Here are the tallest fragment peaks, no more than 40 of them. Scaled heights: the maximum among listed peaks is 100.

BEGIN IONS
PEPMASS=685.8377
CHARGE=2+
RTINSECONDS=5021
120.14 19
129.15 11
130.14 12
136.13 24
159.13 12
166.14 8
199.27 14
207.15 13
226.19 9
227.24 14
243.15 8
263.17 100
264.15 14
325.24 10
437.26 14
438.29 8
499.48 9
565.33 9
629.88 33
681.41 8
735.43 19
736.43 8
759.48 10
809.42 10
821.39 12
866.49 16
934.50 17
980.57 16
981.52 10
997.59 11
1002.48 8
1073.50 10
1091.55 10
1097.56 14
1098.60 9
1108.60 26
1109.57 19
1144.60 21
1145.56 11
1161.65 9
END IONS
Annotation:
y_1 +F	166.14
y_2 +P	263.17
y_8	934.50
b_3 +WLH	437.26
b_4 +Q	565.33
b_6 +GL	735.43
b_7 +M	866.49
b_8 +N	980.57
b_9 +Q	1108.60
b_9-NH3	1091.55
immonium F	120.14
b_6 isotope	736.43
b_8 isotope	981.52
b_9 isotope	1109.57
Likeliest peptide: WLHQGLMNQPF
Est. probability: 99%
Theoretical neutral mass: 1369.6601 Da
Mass error: +0.5 ppm
Matched intensity: 47%
Bonds covered: 7 of 10
Neutral mass: 1369.661 Da
Cleavage: one end was not made by the enzyme

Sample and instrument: The enzyme used for digestion was trypsin. Instrument = Orbitrap Fusion; fragmentation = HCD. Fragment tolerance: 0.5 m/z.